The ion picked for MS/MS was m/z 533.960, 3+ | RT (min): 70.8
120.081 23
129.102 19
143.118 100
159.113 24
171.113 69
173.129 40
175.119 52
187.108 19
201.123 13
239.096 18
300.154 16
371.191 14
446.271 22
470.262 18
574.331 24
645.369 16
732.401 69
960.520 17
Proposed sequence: AVEAVAVEVSAQALSR [near certain]
Calculated monoisotopic mass: 1598.8628 Da
Bond coverage: 10 of 15
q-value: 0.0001
Neutral mass: 1598.858 Da
Order not fixed by the main ion series: A1-V2, A6-V7, E8-V9, A13-S15
Fragment assignments: 175.12 -> y1+ | 446.27 -> y4+ | 574.33 -> y5+ | 645.37 -> y6+ | 732.40 -> y7+ | 960.52 -> y9+ | 171.11 -> b2+ | 300.15 -> b3+ | 371.19 -> b4+ | 470.26 -> b5+ | 143.12 -> a2+ | 159.11 -> internal VS-CO | 173.13 -> internal LS-CO | 187.11 -> internal VS | 201.12 -> internal LS

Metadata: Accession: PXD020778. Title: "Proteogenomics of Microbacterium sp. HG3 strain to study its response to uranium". The sample is from Microbacterium sp. Conditions of this sample: strain: HG3. Cleaved with trypsin. The mass spectrometer was Q Exactive HF.